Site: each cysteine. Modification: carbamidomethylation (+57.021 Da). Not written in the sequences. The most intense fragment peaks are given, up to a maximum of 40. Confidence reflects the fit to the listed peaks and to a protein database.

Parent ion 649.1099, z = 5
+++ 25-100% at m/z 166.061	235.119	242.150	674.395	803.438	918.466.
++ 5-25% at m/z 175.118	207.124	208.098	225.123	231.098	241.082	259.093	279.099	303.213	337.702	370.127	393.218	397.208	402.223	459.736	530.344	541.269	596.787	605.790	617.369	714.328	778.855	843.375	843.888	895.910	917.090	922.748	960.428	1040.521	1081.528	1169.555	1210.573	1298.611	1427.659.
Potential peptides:
#1 LQPHPGLEKKEEEEEEEEYDEGSNLKR 90%
Chemical formula: C137H213N37O54 | Calculated monoisotopic mass: 3240.5059 Da | Precursor error: +2.2 ppm | Bond coverage: 10 of 26 | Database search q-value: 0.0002 | Source protein: Malectin (Mlec, Q6ZQI3) | Observed mass: 3240.513 Da
Peak identities: internal PH = 235.12, y6 = 674.40, y8 = 918.47, y7 = 803.44, b2 = 242.15, y9 = 1081.53, internal PH-CO = 207.12, b2-NH3 = 225.12, y9^2 = 541.27, y1 = 175.12, y8^2 = 459.74, y7^2 = 402.22, internal EE = 259.09, internal EE-H2O = 241.08, y6^2 = 337.70, y5 = 617.37, y7-H2O^2 = 393.22, y10 = 1210.57, y4 = 530.34, y10-H2O^2 = 596.79, internal YD = 279.10, internal PGLE = 397.21, y10^2 = 605.79, y2 = 303.21, internal EE-CO = 231.10

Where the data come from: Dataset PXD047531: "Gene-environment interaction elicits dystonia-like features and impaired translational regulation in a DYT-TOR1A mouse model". Organism(s): Mus musculus. Recorded for this sample: material: cerebral cortex; treatment: naive (no nerve injury); fraction: 5. Digestion protease: trypsin. Instrument and fragmentation method: Orbitrap Fusion, HCD.